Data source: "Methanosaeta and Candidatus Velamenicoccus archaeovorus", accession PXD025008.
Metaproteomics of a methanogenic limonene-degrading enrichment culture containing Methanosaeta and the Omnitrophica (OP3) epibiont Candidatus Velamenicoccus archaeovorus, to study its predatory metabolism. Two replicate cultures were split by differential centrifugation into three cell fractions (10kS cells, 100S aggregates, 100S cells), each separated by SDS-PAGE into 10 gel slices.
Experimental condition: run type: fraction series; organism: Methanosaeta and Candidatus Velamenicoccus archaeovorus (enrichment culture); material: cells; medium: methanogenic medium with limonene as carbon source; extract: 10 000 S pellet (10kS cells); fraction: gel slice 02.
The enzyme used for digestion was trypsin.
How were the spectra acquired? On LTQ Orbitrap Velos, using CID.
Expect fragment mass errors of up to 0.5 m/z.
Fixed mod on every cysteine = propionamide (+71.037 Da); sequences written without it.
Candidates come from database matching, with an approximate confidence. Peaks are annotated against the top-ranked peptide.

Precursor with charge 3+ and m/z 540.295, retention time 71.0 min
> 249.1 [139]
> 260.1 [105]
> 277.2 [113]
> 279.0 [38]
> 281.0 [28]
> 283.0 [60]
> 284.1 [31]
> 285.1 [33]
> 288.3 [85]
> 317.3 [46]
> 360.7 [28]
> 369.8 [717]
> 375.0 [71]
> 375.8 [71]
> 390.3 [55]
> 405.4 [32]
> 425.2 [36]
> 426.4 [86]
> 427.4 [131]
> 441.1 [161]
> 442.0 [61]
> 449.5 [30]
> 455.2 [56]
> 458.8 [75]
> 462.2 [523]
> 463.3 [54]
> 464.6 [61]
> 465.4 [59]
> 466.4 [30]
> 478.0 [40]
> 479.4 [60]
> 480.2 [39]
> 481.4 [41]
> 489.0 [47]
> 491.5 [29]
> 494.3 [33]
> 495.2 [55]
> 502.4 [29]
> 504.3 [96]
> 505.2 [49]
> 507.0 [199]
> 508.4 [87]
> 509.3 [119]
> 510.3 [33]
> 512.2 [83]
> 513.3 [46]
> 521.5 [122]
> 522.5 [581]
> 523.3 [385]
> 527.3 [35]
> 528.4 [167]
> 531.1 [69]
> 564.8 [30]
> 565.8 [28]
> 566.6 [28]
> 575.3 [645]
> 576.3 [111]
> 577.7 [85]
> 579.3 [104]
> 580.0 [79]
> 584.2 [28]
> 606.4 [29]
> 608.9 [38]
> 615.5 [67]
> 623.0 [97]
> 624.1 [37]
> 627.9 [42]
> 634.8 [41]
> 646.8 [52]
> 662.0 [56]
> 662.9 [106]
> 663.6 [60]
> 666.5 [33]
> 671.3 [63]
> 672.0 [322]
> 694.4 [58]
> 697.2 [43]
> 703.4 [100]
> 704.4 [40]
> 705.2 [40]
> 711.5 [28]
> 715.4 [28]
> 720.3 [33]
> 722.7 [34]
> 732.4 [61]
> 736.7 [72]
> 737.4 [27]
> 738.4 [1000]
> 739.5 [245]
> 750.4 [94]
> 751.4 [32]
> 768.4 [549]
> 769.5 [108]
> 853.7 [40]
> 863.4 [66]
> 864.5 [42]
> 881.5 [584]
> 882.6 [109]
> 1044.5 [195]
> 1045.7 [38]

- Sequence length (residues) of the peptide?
  Its length is 14 residues.

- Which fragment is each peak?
  260.1 -> y2 +IK, 462.2 -> y4 +SD, 575.3 -> y5 +I, 288.3 -> y5^2, 738.4 -> y6 +Y, 369.8 -> y6^2, 426.4 -> y7^2 +I, 672.0 -> y12^2, 277.2 -> b2 +YL, 390.3 -> b3 +L, 768.4 -> b7, 881.5 -> b8 +I, 441.1 -> b8^2, 1044.5 -> b9 +Y, 522.5 -> b9^2, 579.3 -> b10^2 +I, 623.0 -> b11^2 +S, 662.9 -> y12-H2O^2, 750.4 -> b7-H2O, 249.1 -> a2, 509.3 -> a4, 463.3 -> y4 M+1, 576.3 -> y5 M+1, 739.5 -> y6 M+1, 751.4 -> b7-H2O M+1, 769.5 -> b7 M+1, 882.6 -> b8 M+1, 1045.7 -> b9 M+1

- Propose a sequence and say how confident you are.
  YLLFSSGIYISDIK (very high, 99%)

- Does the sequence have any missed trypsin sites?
  Zero.

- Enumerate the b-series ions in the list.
  b2, b3, b7, b8, b9, b10 and b11.

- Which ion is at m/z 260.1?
  The ion y2 accounts for m/z 260.1: the last 2 residues (IK), charge 1+.